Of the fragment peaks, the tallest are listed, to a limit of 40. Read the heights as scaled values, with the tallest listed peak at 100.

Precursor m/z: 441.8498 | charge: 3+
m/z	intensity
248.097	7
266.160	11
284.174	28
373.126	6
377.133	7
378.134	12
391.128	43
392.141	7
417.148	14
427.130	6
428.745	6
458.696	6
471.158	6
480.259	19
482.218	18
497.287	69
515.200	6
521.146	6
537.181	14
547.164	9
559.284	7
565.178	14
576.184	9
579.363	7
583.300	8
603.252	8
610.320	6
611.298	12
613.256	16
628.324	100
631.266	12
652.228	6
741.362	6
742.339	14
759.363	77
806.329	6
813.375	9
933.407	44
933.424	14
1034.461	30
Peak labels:
- 284.17: y2 +HK
- 497.29: y4 +NV
- 628.32: y5 +M
- 759.36: y6 +M
- 933.41: y7 +C(pam)
- 1034.46: y8 +T
- 391.13: b3 +C(pam)DT
- 565.18: b4 +C(pam)
- 266.16: y2-H2O
- 480.26: y4-NH3
- 611.30: y5-NH3
- 742.34: y6-NH3
- 458.70: y7-NH3++
- 547.16: b4-H2O
- 537.18: a4
- 377.13: internal MMN
- 482.22: internal MNVH
Sequence: C(pam)DTC(pam)MMNVHK
Estimated probability: 0.99
Modified residues: propionamide on C1 and propionamide on C4; Molecular formula: C51H86N16O17S4; Monoisotopic mass: 1322.5240 Da; Precursor error: +2.7 ppm; Share of listed intensity explained: 73%; Cleavages seen: 6 of 9; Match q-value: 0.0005; From protein: Protein kinase C beta type (PRKCB, P05771); Location: 132-141; Organism: Homo sapiens

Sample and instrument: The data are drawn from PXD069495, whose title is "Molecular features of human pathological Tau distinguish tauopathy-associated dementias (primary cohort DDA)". Species: Homo sapiens. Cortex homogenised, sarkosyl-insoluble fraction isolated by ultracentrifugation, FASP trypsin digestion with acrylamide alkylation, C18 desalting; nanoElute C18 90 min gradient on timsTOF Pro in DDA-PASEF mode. Conditions of this sample: material: cerebral cortex; clinical group: chronic traumatic encephalopathy; extract: sarkosyl-insoluble fraction. Cleaved with trypsin. The data come from timsTOF Pro.